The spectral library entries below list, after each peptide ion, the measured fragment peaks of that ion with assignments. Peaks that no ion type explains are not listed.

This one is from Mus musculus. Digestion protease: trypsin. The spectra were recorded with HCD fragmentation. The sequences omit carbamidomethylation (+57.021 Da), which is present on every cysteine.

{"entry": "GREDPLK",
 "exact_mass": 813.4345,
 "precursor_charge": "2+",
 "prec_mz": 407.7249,
 "peakList": [[129.103, 131, "y1-H2O"], [130.086, 185, "y1-NH3"], [147.113, 178, "y1"], [183.149, 136, "internal-PL-CO"], [197.104, 79, "b2-NH3"], [211.144, 50, "internal-PL"], [214.130, 67, "b2"], [242.186, 25, "y2-H2O"], [260.198, 72, "y2"], [278.129, 32, "b5²⁺"], [315.179, 56, "a3"], [326.147, 29, "b3-NH3"], [343.173, 79, "b3"], [357.250, 78, "y3"], [440.189, 48, "b4-H2O"], [441.174, 39, "b4-NH3"], [458.200, 1000, "b4"], [527.260, 23, "a5"], [538.226, 20, "b5-NH3"], [555.252, 182, "b5"], [640.341, 171, "a6"], [668.342, 32, "b6"]]}
Probability: 99%